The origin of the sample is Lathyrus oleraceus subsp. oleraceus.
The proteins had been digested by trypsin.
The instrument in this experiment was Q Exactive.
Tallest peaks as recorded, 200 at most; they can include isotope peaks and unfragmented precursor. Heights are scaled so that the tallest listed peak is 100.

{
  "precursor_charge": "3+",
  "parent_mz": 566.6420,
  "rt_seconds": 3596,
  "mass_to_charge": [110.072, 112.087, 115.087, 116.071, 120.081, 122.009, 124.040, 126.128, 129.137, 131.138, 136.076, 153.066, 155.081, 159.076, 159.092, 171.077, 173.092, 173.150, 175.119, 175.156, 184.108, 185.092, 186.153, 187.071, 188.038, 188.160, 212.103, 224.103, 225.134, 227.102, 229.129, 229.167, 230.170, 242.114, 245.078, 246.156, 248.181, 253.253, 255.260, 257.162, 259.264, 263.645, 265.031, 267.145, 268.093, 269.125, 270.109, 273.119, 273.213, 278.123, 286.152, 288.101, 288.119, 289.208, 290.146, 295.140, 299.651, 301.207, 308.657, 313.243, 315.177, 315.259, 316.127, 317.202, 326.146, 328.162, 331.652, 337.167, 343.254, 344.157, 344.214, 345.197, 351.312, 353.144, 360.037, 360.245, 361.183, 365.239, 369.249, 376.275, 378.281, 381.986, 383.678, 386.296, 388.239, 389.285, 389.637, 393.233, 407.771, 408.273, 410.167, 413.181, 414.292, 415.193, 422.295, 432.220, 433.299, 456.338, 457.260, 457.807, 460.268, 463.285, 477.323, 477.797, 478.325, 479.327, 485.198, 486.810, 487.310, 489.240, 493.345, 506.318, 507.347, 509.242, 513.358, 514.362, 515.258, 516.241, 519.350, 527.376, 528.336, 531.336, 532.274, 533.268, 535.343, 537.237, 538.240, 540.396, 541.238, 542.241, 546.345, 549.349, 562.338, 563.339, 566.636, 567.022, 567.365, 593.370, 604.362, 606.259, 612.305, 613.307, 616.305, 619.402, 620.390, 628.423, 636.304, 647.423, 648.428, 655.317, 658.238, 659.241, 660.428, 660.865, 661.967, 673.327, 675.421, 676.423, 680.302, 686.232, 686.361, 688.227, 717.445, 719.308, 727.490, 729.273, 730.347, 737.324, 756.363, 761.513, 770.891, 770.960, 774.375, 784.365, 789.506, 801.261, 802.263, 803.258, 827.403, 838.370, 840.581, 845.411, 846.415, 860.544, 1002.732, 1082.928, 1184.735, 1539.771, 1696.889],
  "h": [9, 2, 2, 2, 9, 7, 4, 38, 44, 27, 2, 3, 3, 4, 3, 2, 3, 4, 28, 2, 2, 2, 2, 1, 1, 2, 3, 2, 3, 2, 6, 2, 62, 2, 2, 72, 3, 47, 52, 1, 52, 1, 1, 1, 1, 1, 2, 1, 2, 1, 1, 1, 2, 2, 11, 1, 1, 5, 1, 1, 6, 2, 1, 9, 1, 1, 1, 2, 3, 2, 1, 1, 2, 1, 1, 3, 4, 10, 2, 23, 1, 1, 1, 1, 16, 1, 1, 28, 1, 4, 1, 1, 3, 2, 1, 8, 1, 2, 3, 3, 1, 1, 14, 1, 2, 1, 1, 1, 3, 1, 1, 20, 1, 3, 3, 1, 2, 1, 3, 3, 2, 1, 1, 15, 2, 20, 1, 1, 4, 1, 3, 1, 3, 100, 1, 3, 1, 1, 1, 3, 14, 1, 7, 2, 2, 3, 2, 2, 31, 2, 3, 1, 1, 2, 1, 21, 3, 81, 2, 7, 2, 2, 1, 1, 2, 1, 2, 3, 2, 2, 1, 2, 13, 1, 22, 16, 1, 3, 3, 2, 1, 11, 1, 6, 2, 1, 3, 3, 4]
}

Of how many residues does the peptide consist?
Residues: 14.

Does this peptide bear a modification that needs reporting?
Yes, record a TMT 6/10/11-plex tag on the N-terminus and oxidation on M9.

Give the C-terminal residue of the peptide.
Arginine, symbol R.

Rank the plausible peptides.
[TMT6plex]-YLGLLATGM[Oxidation]TADAR
Conf.: 99%

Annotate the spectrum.
175.119 -> y1, 246.156 -> y2, 361.183 -> y3, 432.220 -> y4, 533.268 -> y5, 680.302 -> y6, 737.324 -> y7, 838.370 -> y8, 393.233 -> b1, 506.318 -> b2, 563.339 -> b3, 676.423 -> b4, 789.506 -> b5, 860.544 -> b6, 229.129 -> y2-NH3, 344.157 -> y3-NH3, 415.193 -> y4-NH3, 515.258 -> y5-H2O, 516.241 -> y5-NH3, 616.305 -> y6-CH4SO, 331.652 -> y6-H2O^2, 673.327 -> y7-CH4SO, 719.308 -> y7-H2O, 774.375 -> y8-CH4SO, 845.411 -> y9-CH4SO, 365.239 -> a1, 535.343 -> a3, 648.428 -> a4, 761.513 -> a5, 155.081 -> internal-AT-H2O, 159.076 -> internal-TG, 173.092 -> internal-AT, 187.071 -> internal-AD, 270.109 -> internal-TAD-H2O, 288.119 -> internal-TAD, 112.087 -> Imm-R-NH3, 136.076 -> Imm-Y, 230.170 -> intact tag, 126.128 -> reporter ion, 129.137 -> reporter ion, 131.138 -> reporter ion, 846.415 -> y9-CH4SO isotope

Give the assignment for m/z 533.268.
The ion observed at m/z 533.268 is y5. It represents the last 5 residues (TADAR), charge 1+.

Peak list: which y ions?
y1, y2, y3, y4, y5, y6, y7 and y8.